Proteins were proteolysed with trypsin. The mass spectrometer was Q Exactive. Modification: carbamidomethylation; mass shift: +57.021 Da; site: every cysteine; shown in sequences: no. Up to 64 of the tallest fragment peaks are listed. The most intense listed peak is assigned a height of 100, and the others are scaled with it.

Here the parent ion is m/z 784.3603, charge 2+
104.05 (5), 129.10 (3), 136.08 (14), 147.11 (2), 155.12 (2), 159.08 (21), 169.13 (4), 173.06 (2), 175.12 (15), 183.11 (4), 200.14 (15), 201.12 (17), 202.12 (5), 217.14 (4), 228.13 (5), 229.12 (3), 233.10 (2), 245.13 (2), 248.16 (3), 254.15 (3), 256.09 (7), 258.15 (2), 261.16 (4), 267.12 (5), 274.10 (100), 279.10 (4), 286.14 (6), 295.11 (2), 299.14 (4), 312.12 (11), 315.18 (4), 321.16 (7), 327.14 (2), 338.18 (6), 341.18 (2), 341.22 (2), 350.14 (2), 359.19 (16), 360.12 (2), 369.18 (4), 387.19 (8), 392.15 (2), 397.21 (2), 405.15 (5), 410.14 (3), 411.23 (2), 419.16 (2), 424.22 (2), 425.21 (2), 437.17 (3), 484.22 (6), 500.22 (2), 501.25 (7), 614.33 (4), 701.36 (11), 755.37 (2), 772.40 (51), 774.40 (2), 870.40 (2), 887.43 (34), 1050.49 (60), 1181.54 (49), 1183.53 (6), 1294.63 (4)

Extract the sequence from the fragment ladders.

With a charge of 2+, the precursor at m/z 784.3603 amounts to 1566.706 Da as a neutral molecule.

For the y series, read from the C-terminus and start from water plus a proton (19.018):
y1 175.12: +156.10 = R
y2 338.18: +163.06 = Y
y3 501.25: +163.07 = Y
y4 614.33: +113.08 = L/I
y5 701.36: +87.03 = S
y6 772.40: +71.04 = A
y7 887.43: +115.03 = D
y8 1050.49: +163.06 = Y
y9 1181.54: +131.05 = M
y10 1294.63: +113.09 = L/I
Subtracting the last y ion from MH+: 273.08 = an unassigned stretch

From a start of one proton (1.007), the b ions read from the N-terminal end:
b2 159.08: +158.07 = perhaps A + S, or G + T (order unknown)
b3 274.10: +115.02 = D
b4 387.19: +113.09 = L/I

From these steps alone: [158.07 Da]DLMYDASLYYR. Mass does not tell L from I, so L stands for either.

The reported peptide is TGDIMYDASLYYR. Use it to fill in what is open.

158.07: TG, 158.069 by calculation
Whole peptide: calculated 1566.702 Da, measured 1566.706.

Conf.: 99%
Peak assignments: 104.05 M immonium, 136.08 Y immonium, 159.08 b2, 173.06 internal GD, 175.12 y1, 183.11 internal SL-H2O, 201.12 internal SL, 217.14 internal IM-CO, 229.12 internal DI, 245.13 internal IM, 256.09 b3-H2O, 267.12 internal MY-CO, 274.10 b3, 279.10 internal YD, 286.14 internal GDI, 295.11 internal MY, 299.14 internal YY-CO, 321.16 y2-NH3, 327.14 internal YY, 338.18 y2, 350.14 internal YDA, 359.19 a4, 369.18 b4-H2O, 387.19 b4, 437.17 internal YDAS, 484.22 y3-NH3, 500.22 b5-H2O, 501.25 y3, 614.33 y4, 701.36 y5, 755.37 y6-NH3, 772.40 y6, 870.40 y7-NH3, 887.43 y7, 1050.49 y8, 1181.54 y9, 1294.63 y10